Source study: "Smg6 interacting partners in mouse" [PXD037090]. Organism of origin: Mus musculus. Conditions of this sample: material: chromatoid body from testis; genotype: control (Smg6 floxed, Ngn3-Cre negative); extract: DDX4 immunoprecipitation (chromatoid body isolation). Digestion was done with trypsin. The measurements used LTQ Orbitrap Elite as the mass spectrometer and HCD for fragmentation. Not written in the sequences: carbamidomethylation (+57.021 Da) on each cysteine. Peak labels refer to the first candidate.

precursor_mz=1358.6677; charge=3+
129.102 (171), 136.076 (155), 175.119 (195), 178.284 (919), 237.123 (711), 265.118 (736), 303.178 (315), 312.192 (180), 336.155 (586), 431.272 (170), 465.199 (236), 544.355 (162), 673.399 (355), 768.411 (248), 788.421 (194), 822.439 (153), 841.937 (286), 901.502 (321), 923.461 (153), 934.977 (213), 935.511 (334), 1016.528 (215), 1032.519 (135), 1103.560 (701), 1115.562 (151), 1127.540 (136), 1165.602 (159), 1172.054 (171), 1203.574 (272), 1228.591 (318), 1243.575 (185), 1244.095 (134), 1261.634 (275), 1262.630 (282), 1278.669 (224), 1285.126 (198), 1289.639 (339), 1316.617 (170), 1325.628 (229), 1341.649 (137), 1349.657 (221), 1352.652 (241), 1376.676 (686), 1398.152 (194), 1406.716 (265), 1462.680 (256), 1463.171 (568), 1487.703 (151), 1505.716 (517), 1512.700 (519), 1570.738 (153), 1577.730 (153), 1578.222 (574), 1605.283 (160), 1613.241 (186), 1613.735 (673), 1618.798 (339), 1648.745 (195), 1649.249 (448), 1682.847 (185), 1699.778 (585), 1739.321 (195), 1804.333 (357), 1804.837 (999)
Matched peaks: 175.119 y1 +R, 303.178 y3 +GA, 431.272 y4 +K, 544.355 y5 +L, 673.399 y6 +E, 788.421 y7 +D, 901.502 y8 +L, 1016.528 y9 +D, 1103.560 y10 +S, 1289.639 y11 +W, 1376.676 y12 +S, 1505.716 y13 +E, 1618.798 y14 +L, 923.461 y16^2+ +NL, 822.439 b7, 935.511 b8 +L, 1165.602 b10 +TE, 768.411 b13^2+ +LQE, 1682.847 b14 +F, 841.937 b14^2+, 934.977 b15^2+ +W, 1172.054 b19^2+, 1228.591 b20^2+ +L, 1285.126 b21^2+ +L, 1349.657 b22^2+ +E, 1487.703 y13-H2O, 1325.628 y22-H2O^2+, 1578.222 b26-H2O^2+, 1352.652 p-H2O^3+
Possible sequences:
1) KIENISHLTELQEFWMNDNLLESWSDLDELKGAR	secure
Formula: C180H277N47O59S
Calculated mass: 4072.9840 Da
Error: -0.7 ppm
Matched intensity: 42%
Cleavages seen: 21 of 33
From protein: Protein phosphatase 1 regulatory subunit 7 (Ppp1r7, Q3UM45)
Residues: 289-322
Taxon: Mus musculus